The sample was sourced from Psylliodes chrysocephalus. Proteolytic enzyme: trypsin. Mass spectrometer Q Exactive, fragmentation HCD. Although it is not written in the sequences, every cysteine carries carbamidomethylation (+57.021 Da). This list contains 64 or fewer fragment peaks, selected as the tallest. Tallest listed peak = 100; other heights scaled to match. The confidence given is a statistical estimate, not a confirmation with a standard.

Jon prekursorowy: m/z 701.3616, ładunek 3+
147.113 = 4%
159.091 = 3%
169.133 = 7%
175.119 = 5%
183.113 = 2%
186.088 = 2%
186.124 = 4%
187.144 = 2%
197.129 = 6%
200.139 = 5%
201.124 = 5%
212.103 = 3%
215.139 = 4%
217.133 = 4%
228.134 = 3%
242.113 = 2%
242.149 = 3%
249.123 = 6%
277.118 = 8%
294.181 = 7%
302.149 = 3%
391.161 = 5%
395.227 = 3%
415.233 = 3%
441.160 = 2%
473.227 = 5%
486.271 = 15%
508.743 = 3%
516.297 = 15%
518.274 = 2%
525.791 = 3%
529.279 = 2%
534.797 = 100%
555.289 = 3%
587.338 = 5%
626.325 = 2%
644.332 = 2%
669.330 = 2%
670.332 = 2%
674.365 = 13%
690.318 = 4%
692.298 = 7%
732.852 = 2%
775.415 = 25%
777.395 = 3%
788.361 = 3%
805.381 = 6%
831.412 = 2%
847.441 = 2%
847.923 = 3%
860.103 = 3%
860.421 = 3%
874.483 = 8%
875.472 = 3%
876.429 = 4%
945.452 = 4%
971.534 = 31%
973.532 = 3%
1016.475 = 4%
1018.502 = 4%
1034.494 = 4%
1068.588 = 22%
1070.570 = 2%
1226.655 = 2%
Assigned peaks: 175.119 y1; 516.297 y4; 587.338 y5; 674.365 y6; 775.415 y7; 874.483 y8; 971.534 y9; 486.271 y9++; 1068.588 y10; 534.797 y10++; 1226.655 y12; 277.118 b2; 391.161 b3; 692.298 b6; 805.381 b7; 876.429 b8; 1034.494 b10; 525.791 y10-H2O++; 788.361 b7-NH3; 945.452 b9-H2O; 1016.475 b10-H2O; 249.123 a2; 777.395 a7; 169.133 internal PV-CO; 183.113 internal VT-H2O; 197.129 internal PV; 201.124 internal VT; 212.103 internal NP; 242.149 internal GLA; 294.181 internal PPV; 302.149 internal PFG; 395.227 internal PPVT; 415.233 internal PFGL
Ranked matches:
* FENPFGLASAPPVTSAPMIR 99%
Mods: none; Molecular formula: C96H148N24O27S; Calculated mass: 2101.0666 Da; Error: -1.7 ppm; Intensity explained: 79%; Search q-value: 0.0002; Protein's organism: Psylliodes chrysocephalus; Residues whose order the peaks leave open: F1-E2, P4-G6, S9-A10, P17-I19